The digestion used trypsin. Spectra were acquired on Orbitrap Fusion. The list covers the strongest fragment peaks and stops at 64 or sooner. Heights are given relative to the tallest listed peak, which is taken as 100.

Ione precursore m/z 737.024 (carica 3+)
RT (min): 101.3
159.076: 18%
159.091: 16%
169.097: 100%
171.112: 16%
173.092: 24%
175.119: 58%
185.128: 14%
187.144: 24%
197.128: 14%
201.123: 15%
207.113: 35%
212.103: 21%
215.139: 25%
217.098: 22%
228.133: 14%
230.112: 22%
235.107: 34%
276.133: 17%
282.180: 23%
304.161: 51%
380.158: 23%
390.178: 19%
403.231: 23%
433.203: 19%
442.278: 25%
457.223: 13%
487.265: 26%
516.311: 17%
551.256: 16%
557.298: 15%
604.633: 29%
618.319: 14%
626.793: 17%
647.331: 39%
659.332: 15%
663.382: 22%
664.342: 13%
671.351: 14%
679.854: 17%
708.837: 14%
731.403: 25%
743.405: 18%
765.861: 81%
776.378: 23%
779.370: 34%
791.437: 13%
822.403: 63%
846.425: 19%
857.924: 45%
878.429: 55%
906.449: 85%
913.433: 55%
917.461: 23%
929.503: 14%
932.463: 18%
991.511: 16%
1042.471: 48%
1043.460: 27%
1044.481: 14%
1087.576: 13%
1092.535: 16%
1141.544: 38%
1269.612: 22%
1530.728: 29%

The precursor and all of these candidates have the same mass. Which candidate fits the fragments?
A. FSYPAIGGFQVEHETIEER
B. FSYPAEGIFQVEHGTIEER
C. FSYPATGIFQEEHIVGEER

Result: A, FSYPAIGGFQVEHETIEER. Per candidate, the matched b and y ions number 17 for A, 8 for B and 7 for C.

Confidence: 0.99
Peak labels:
m/z 175.12: y1
m/z 304.16: y2
m/z 433.20: y3
m/z 647.33: y5
m/z 776.38: y6
m/z 913.43: y7
m/z 457.22: y7^2
m/z 1042.47: y8
m/z 1141.54: y9
m/z 1269.61: y10
m/z 708.84: y11^2
m/z 1530.73: y13
m/z 765.86: y13^2
m/z 822.40: y14^2
m/z 857.92: y15^2
m/z 906.45: y16^2
m/z 604.63: y16^3
m/z 235.11: b2
m/z 626.79: y10-17^2
m/z 217.10: b2-18
m/z 380.16: b3-18
m/z 207.11: a2
m/z 169.10: int. PA
m/z 171.11: int. IG
m/z 185.13: int. AI
m/z 187.14: int. TI-28
m/z 197.13: int. TI-18
m/z 215.14: int. TI
m/z 228.13: int. QV
m/z 276.13: int. FQ
m/z 282.18: int. PAI
m/z 390.18: int. GGFQ